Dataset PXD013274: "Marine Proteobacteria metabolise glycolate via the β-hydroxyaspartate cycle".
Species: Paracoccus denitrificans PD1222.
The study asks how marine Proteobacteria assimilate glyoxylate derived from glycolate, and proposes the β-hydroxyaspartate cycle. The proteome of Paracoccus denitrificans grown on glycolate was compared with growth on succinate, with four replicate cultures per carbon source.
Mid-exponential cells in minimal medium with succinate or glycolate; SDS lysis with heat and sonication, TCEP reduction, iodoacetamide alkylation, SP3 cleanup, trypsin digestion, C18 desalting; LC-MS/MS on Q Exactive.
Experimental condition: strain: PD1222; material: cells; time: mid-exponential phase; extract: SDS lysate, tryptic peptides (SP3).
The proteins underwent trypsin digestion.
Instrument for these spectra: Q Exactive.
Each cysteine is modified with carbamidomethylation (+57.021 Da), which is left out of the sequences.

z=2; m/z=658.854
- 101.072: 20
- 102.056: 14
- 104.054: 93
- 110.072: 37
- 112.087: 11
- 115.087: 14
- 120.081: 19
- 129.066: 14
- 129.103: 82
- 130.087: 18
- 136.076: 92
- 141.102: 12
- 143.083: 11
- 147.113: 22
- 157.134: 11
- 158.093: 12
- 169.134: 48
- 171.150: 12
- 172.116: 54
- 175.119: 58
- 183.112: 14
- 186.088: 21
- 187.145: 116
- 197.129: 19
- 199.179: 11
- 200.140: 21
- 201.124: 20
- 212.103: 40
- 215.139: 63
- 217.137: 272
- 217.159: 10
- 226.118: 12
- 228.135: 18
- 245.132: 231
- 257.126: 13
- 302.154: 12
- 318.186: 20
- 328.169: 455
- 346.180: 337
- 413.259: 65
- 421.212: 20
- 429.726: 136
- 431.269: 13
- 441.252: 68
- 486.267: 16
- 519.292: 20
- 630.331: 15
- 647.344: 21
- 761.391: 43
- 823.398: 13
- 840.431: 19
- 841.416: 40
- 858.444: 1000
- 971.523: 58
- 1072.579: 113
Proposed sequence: MLTIPNQSSVAR
Assignment confidence: 0.99
Mods: none | Molecular formula: C55H97N17O18S | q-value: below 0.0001 | Protein match: NADPH-dependent FMN reductase ArsH (Pden_3133, A1B6S0) | Location: 159-170 | Organism: Paracoccus denitrificans
Assigned peaks:
m/z 101.072: imm Q
m/z 104.054: imm M
m/z 112.087: imm R-NH3
m/z 158.093: y1-NH3
m/z 175.119: y1
m/z 187.145: int(LT-CO)
m/z 197.129: int(LT-H2O)
m/z 212.103: int(PN)
m/z 215.139: int(LT)
m/z 217.137: a2
m/z 245.132: b2
m/z 318.186: a3
m/z 328.169: b3-H2O
m/z 346.180: b3
m/z 421.212: y8-NH3 2+
m/z 429.726: y8 2+
m/z 441.252: b4-H2O
m/z 486.267: y9 2+
m/z 519.292: y5
m/z 647.344: y6
m/z 761.391: y7
m/z 840.431: y8-H2O
m/z 841.416: y8-NH3
m/z 858.444: y8
m/z 971.523: y9
m/z 1072.579: y10